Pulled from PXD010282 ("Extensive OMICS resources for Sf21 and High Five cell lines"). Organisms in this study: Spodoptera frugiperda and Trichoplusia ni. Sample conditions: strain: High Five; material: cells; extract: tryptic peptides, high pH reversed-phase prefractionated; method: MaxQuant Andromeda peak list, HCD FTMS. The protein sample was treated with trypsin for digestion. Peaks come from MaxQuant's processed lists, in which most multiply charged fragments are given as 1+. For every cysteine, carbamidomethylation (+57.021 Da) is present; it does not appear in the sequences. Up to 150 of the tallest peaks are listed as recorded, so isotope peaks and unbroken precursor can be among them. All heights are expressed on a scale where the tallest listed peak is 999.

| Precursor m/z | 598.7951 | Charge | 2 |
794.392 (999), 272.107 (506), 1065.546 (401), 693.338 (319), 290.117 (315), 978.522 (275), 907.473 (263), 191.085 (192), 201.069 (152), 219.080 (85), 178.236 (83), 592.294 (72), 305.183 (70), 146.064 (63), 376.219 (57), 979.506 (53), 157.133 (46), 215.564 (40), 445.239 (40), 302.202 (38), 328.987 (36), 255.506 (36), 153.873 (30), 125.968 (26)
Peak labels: 191.085 [a2], 201.069 [b2-H2O], 219.080 [b2], 272.107 [b3-H2O], 290.117 [b3], 305.183 [y3], 376.219 [y4], 445.239 [y9-H2O^2], 592.294 [y6], 693.338 [y7], 794.392 [y8], 907.473 [y9], 978.522 [y10], 1065.546 [y11]
Match: MSALTTSEASAK 0.99
Error: +0.2 ppm
Matched intensity: 89%
From protein: RNA pseudouridylate synthase domain-containing protein 1-like (LOC113508848, A0A7E5X3I8)
Species: Trichoplusia ni
Observed mass: 1195.576 Da
Order not shown by the fragments: S7-E8, S10-K12